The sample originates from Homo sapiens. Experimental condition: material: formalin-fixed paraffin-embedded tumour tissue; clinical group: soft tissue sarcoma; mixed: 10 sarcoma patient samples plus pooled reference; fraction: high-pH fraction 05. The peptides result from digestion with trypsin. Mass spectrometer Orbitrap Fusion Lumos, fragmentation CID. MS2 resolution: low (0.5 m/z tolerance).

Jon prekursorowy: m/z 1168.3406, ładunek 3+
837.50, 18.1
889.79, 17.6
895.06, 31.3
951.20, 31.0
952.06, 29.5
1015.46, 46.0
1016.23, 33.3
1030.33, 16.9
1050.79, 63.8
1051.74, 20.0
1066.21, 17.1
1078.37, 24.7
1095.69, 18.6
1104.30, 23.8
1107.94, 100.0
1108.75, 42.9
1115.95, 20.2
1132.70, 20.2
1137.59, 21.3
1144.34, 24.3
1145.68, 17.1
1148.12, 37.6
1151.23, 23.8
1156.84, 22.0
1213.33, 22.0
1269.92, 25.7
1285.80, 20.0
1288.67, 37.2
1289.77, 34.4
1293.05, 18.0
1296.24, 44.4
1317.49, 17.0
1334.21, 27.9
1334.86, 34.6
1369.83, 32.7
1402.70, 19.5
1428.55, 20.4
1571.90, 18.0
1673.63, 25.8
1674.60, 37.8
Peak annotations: y8 at 1078.37, y10 at 1288.67, y11 at 1402.70, y14 at 1673.63, y14^2 at 837.50, b16^2 at 1050.79, b17^2 at 1107.94, b18^2 at 1156.84, b19^2 at 1213.33, b20^2 at 1269.92, b21^2 at 1334.21, b22^2 at 1369.83, y17^2 or b15^2 at 1015.46, y10 isotope at 1289.77
Interpretation: [TMT6plex]-TSGK[TMT6plex]IQGTLEDQIISANPLLEAFGNAK[TMT6plex] (0.85)
Modifications: a TMT 6/10/11-plex tag on the N-terminus, a TMT 6/10/11-plex tag on K4 and a TMT 6/10/11-plex tag on K27
Elemental formula: C147[13C]12H263N36[15N]3O48
Explained intensity: 43%
Backbone bonds with an ion: 8 of 26
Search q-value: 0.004
Neutral mass: 3502.000 Da
Residues whose order the peaks leave open: T1-I13, I14-A16, F23-K27